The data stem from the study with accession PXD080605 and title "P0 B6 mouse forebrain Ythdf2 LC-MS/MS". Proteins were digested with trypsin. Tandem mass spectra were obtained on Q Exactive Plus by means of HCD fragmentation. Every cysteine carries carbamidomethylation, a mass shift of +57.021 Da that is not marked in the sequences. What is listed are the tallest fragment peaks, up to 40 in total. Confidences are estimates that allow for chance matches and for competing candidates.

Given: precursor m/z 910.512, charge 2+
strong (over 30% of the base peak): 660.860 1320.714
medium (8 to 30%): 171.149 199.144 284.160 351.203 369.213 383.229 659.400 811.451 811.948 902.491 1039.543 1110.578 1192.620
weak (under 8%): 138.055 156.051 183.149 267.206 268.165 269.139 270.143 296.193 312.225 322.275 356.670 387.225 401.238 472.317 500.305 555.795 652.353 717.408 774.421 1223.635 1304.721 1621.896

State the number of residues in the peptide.
16 residues long.

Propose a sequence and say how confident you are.
VVSTLPIAHQDWLRGK
Certainty: 0.99

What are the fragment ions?
y5 at 659.400, y6 at 774.421, y7 at 902.491, y8 at 1039.543, y9 at 1110.578, y9 2+ at 555.795, y11 at 1320.714, y11 2+ at 660.860, y12 2+ at 717.408, y14 at 1621.896, y14 2+ at 811.451, b2 at 199.144, b4 at 387.225, b5 at 500.305, y11-NH3 2+ at 652.353, b3-H2O at 268.165, b4-H2O at 369.213, a2 at 171.149, a5 at 472.317, internal-VSTL at 401.238, y14 2+ iso1 at 811.948

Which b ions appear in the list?
b2, b4 and b5.

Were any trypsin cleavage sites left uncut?
Yes; the enzyme missed 1, after R14.